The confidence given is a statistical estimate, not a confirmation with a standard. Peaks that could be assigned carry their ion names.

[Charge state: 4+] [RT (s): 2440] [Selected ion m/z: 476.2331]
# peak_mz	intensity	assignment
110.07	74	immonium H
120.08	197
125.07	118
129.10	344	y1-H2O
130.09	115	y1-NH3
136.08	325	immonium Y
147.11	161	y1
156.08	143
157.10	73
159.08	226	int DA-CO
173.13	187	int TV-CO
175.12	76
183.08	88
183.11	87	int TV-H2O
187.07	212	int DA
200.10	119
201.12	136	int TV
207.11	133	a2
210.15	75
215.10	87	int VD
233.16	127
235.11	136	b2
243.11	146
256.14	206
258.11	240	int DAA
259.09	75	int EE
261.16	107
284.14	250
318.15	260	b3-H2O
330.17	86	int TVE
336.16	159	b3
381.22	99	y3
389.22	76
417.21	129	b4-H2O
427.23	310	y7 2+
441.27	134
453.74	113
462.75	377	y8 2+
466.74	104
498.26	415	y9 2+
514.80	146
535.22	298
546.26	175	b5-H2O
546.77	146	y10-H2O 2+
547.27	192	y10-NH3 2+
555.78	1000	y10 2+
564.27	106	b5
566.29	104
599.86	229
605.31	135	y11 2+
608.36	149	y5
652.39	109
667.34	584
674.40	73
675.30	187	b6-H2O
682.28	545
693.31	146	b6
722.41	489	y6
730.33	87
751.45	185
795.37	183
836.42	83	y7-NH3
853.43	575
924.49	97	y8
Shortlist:
- YATVEEVDAAMNARPHK (0.99)
Chemical formula: C81H128N24O27S
Mass error: -3.6 ppm
Intensity explained: 58%
Backbone bonds with an ion: 12 of 16
Peptide ends: one end was not made by the enzyme
Order not fixed by the main ion series: Y1-A2, V4-E5, A13-R14, P15-H16

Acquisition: Sample from Homo sapiens. The study identifies proteins interacting with PTTG1 in the myeloma cell line IM-9. Recorded for this sample: strain: IM-9; material: cells; genotype: overexpression of HA-PTTG1; treatment: anti-HA immunoprecipitation (bait HA-PTTG1); extract: anti-HA agarose immunoprecipitate, SDS-PAGE gel bands. Peptides were produced with trypsin as the protease. Tandem mass spectra were obtained on LTQ Orbitrap by means of HCD fragmentation.